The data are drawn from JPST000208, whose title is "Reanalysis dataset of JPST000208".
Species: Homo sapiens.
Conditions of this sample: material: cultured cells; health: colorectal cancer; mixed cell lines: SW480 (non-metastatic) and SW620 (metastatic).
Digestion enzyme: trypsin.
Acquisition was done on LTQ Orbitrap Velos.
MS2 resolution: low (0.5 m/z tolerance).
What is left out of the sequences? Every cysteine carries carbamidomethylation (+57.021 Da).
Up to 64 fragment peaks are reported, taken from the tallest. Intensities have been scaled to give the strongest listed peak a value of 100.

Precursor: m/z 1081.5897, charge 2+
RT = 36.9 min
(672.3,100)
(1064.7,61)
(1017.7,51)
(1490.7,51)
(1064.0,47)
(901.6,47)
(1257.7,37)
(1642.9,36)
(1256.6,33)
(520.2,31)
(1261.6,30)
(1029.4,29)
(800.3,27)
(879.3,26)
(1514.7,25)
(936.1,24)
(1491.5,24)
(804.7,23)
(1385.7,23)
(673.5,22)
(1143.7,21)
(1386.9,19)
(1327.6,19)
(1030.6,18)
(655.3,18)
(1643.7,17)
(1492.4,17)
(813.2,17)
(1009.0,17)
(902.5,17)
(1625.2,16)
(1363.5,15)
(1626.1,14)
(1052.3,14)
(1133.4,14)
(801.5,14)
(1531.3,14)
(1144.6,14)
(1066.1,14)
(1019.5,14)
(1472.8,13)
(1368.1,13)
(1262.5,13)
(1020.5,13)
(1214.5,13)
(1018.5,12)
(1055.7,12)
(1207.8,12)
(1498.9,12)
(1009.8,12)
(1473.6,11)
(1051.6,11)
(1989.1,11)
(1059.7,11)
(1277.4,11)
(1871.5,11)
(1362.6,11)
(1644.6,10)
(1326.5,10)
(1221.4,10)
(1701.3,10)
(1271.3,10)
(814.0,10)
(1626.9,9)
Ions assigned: 672.3 is y5, 800.3 is y6, 901.6 is y7, 1029.4 is y8, 1143.7 is y9, 1256.6 is y10, 1385.7 is y11, 1019.5 is b8, 1133.4 is b9, 1261.6 is b10, 1362.6 is b11, 1490.7 is b12, 655.3 is y5-NH3, 1473.6 is b12-NH3, 801.5 is y6 isotope, 902.5 is y7 isotope, 1144.6 is y9 isotope, 1262.5 is b10 isotope, 1386.9 is y11 isotope, 1491.5 is b12 isotope
Matches:
- EKYIDQELNKTKPIWTR | 85%
- EKYDIQELNKTKPIWTR | 10%
These differ by one swap of neighbours.
Formula: C98H156N26O29 | Calculated mass: 2161.1532 Da | Mass error: +5.4 ppm | Explained intensity: 39% | Bonds covered: 7 of 16 | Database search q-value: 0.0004 | Source protein: Putative heat shock protein HSP 90-alpha A5 (HSP90AA5P, Q58FG0) | Species: Homo sapiens | Neutral mass: 2161.165 Da